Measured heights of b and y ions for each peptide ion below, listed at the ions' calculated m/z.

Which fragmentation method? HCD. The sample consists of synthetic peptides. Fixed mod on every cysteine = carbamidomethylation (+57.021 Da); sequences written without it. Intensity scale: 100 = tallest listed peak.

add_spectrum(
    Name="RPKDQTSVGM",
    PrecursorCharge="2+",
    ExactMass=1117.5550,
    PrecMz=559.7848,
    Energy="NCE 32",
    productMz=[150.058,207.080,254.161,306.148,363.698,382.256,407.214,456.749,485.259,497.283,625.342,726.389,813.421,912.490,969.511],
    y=[76,100,32,22,6,11,45,37,20,33,28,20,65,66,38],
    annotation=["y(1)","y(2)","b(2)","y(3)","b(6)++","b(3)","b(7)++","b(8)++","b(9)++","b(4)","b(5)","b(6)","b(7)","b(8)","b(9)"]
)

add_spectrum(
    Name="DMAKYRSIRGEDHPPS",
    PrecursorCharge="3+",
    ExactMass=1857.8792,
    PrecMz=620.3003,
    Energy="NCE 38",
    productMz=[106.050,203.103,247.075,300.155,437.214,561.298,654.330,711.843,765.371,780.373,828.899],
    y=[5,49,3,67,1,2,22,100,2,35,2],
    annotation=["y(1)","y(2)","b(2)","y(3)","y(4)","b(9)++","b(11)++","b(12)++","b(6)","b(13)++","b(14)++"]
)

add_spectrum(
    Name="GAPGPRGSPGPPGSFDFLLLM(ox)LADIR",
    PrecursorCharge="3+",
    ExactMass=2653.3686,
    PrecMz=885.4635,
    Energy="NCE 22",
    productMz=[175.119,288.203,403.230,424.239,466.241,474.267,480.781,537.323,586.794,587.351,610.857,660.328,680.347,717.842,734.387,791.376,834.422,847.471,847.918,904.460,910.984,960.555,961.002,988.021,1034.520,1073.639,1091.062,1126.580,1184.094,1186.625,1220.707,1240.636,1335.734,1482.802],
    y=[36,32,82,6,7,41,9,9,16,34,5,14,19,31,75,57,38,98,95,100,16,64,49,18,30,27,22,44,15,8,10,15,18,7],
    annotation=["y(1)","y(2)","y(3)","y(7)++","b(11)++","y(4)","y(8)++","y(9)++","b(14)++","y(5)","y(10)++","b(15)++","b(8)","b(16)++","y(6)","b(17)++","b(10)","y(7)","b(18)++","b(19)++","y(16)++","y(8)","b(20)++","y(18)++","b(21)++","y(9)","b(22)++","b(23)++","b(24)++","y(22)++","y(10)","b(25)++","y(11)","y(12)"]
)

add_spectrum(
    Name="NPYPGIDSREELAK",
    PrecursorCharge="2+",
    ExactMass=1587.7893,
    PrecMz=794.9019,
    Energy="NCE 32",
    productMz=[147.113,212.103,218.150,331.234,375.166,416.730,559.296,607.822,689.354,737.880,832.452,947.479,1060.563,1117.585,1214.638,1258.570,1377.701],
    y=[10,19,5,2,40,2,1,36,18,7,19,8,3,9,100,2,9],
    annotation=["y(1)","b(2)","y(2)","y(3)","b(3)","y(7)++","y(10)++","y(11)++","y(12)++","y(13)++","y(7)","y(8)","y(9)","y(10)","y(11)","b(11)","y(12)"]
)

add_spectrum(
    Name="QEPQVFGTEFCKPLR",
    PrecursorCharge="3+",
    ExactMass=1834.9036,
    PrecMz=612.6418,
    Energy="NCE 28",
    productMz=[175.119,258.108,355.161,385.256,410.729,513.351,525.774,554.284,627.819,673.381,677.353,729.357,741.382,789.909,820.450,854.430,949.492,1050.540,1107.562,1254.630,1353.698],
    y=[9,21,2,11,7,8,6,23,46,12,31,2,8,100,8,3,4,3,5,7,6],
    annotation=["y(1)","b(2)","b(3)","y(3)","y(6)++","y(4)","y(8)++","y(9)++","y(10)++","y(5)","y(11)++","b(6)","y(12)++","y(13)++","y(6)","y(14)++","y(7)","y(8)","y(9)","y(10)","y(11)"]
)

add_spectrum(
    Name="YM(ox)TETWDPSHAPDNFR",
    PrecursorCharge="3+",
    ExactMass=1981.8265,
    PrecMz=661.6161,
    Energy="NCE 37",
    productMz=[175.119,311.106,322.187,428.707,436.230,472.223,520.749,551.257,578.263,648.310,719.347,721.826,856.406,943.438,1040.491,1155.518],
    y=[30,18,5,19,42,12,17,5,8,100,67,5,15,11,68,5],
    annotation=["y(1)","b(2)","y(2)","y(7)++","y(3)","y(8)++","y(9)++","y(4)","y(10)++","y(5)","y(6)","y(12)++","y(7)","y(8)","y(9)","y(10)"]
)

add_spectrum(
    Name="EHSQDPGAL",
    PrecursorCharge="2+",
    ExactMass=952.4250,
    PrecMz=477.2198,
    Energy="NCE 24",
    productMz=[132.102,203.139,267.109,347.643,357.213,376.154,411.672,597.226,751.301,822.338],
    y=[55,18,3,4,20,20,36,32,60,100],
    annotation=["y(1)","y(2)","b(2)","b(6)++","y(4)","b(7)++","b(8)++","b(5)","b(7)","b(8)"]
)